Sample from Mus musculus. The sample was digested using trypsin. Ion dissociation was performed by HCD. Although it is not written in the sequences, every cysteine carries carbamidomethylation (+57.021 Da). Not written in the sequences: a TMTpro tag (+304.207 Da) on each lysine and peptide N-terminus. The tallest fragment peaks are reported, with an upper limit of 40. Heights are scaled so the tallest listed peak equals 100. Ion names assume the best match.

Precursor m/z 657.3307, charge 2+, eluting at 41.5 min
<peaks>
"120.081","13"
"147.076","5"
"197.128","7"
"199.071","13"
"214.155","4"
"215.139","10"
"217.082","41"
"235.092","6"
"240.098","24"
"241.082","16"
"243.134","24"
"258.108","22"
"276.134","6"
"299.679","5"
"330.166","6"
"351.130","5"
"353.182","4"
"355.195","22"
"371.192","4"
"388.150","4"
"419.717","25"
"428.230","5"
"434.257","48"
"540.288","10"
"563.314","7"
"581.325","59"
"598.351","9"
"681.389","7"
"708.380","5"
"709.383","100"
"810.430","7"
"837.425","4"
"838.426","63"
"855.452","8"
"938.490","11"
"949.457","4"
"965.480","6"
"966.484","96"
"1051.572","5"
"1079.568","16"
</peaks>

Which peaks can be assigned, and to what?
235.092 → y2 +ES
434.257 → b1 +E
581.325 → b2 +F
709.383 → b3 +Q
838.426 → b4 +E
966.484 → b5 +Q
1079.568 → b6 +L
217.082 → y2-H2O
330.166 → y3-H2O
563.314 → b2-H2O
949.457 → b5-NH3
681.389 → a3
810.430 → a4
938.490 → a5
1051.572 → a6
215.139 → LE-CO internal
240.098 → QE-H2O internal
243.134 → LE internal
258.108 → QE internal
276.134 → FQ internal
353.182 → EQL-H2O internal
371.192 → EQL internal
120.081 → imm F

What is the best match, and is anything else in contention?
EFQEQLES
Match confidence: 0.99
Also possible: none

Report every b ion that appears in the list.
b1, b2, b3, b4, b5 and b6.